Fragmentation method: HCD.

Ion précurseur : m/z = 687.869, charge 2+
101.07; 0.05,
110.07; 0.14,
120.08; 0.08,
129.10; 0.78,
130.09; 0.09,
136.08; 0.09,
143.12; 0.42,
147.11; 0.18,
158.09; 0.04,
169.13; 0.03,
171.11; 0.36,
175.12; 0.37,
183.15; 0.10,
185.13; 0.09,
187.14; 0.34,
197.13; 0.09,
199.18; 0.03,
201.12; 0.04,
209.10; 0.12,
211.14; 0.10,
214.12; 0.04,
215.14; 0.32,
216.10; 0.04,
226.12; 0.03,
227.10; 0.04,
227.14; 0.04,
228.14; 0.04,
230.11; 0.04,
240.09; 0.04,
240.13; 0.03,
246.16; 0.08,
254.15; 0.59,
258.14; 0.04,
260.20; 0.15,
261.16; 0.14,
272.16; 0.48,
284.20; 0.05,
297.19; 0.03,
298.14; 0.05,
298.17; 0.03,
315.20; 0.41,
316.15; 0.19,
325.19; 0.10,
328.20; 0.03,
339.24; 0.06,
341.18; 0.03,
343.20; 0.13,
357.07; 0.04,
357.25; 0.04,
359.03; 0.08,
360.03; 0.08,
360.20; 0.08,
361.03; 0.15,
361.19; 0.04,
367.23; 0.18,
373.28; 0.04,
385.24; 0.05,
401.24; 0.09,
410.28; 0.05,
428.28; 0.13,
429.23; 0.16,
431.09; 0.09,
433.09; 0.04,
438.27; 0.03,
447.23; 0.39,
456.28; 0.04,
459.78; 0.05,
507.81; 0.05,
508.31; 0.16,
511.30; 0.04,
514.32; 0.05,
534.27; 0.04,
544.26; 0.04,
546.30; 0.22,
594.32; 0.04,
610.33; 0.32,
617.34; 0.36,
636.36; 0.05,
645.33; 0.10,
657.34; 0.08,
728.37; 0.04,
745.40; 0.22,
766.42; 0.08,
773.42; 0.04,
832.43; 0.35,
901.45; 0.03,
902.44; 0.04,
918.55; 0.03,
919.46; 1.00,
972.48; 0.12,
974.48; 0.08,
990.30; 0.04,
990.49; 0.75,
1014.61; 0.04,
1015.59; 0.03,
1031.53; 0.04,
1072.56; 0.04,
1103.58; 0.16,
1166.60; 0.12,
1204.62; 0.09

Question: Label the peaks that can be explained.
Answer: 175.12: y1+, 246.16: y2+, 360.20: y3+, 447.23: y4+, 546.30: y5+, 617.34: y6+, 745.40: y7+, 832.43: y8+, 919.46: y9+, 990.49: y10+, 1103.58: y11+, 1204.62: y12+, 171.11: b2+, 272.16: b3+, 385.24: b4+, 456.28: b5+, 158.09: y1-NH3+, 728.37: y7-NH3+, 901.45: y9-H2O+, 902.44: y9-NH3+, 972.48: y10-H2O+, 254.15: b3-H2O+, 367.23: b4-H2O+, 438.27: b5-H2O+, 143.12: a2+, 357.25: a4+, 428.28: a5+, 185.13: internal-LA, 187.14: internal-IT-CO, 197.13: internal-IT-H2O, 215.14: internal-IT, 216.10: internal-SQ, 240.13: internal-AVS-H2O, 258.14: internal-AVS, 101.07: Imm-Q

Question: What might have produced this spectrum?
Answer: GITLASSQAVSNAR, 0.99

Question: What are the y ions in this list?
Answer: y1, y2, y3, y4, y5, y6, y7, y8, y9, y10, y11 and y12.

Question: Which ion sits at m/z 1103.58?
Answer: You are looking at y11+ at m/z 1103.58, which corresponds to the last 11 residues (LASSQAVSNAR), charge 1+.

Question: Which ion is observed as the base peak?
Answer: Peak m/z 919.46 -> y9+: the last 9 residues (SSQAVSNAR), charge 1+.

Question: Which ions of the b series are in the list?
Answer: b2, b3, b4 and b5.